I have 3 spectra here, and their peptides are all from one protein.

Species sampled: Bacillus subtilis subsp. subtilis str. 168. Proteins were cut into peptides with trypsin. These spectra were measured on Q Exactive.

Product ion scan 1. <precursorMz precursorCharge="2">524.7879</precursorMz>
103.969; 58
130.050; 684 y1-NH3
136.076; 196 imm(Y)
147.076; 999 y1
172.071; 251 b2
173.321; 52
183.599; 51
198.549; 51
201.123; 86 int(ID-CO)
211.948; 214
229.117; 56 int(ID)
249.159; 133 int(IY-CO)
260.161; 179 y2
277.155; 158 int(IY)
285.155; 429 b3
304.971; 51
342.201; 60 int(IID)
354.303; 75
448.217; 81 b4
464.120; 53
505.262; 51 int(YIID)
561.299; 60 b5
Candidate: NGIYIIDLQ (0.99)

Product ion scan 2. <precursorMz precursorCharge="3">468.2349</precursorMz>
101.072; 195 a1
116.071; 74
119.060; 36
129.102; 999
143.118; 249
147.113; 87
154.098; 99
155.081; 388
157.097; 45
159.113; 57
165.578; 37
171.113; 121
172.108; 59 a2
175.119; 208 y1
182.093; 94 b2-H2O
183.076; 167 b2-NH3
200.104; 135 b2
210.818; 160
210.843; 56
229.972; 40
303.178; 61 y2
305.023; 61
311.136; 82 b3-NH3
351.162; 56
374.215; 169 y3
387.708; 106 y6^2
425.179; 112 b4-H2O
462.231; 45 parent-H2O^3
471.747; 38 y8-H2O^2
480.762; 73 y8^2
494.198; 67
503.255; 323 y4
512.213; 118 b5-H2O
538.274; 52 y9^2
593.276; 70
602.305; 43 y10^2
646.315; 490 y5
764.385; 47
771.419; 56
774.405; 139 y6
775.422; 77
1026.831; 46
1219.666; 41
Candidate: QAQDSVKE[Methyl]EAQR (0.85)

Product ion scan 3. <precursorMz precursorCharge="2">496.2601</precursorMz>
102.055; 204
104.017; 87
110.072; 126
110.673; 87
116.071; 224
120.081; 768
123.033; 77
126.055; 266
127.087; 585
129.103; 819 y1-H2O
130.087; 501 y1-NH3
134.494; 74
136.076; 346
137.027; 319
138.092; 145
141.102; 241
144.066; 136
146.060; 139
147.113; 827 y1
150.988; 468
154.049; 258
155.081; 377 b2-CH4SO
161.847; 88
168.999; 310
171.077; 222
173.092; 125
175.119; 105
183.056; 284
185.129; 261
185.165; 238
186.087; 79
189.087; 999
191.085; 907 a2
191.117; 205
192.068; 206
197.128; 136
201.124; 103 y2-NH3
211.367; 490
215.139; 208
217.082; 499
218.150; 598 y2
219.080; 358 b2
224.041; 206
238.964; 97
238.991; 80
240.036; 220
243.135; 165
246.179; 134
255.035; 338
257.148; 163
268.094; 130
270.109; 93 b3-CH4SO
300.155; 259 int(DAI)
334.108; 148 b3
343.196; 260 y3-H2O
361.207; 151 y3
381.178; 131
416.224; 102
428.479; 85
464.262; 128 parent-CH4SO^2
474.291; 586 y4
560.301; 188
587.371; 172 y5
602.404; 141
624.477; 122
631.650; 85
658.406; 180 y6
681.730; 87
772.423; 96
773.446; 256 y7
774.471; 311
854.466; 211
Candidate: M[Oxidation]ADAILE[Methyl]AK (0.90)

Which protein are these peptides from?
Small ribosomal subunit protein uS2 (rpsB, P21464).

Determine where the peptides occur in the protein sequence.
NGIYIIDLQ (36-44), QAQDSVKEEAQR (75-86), MADAILEAK (217-225).

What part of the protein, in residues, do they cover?
The protein has 246 residues and they cover 30 of them (12%).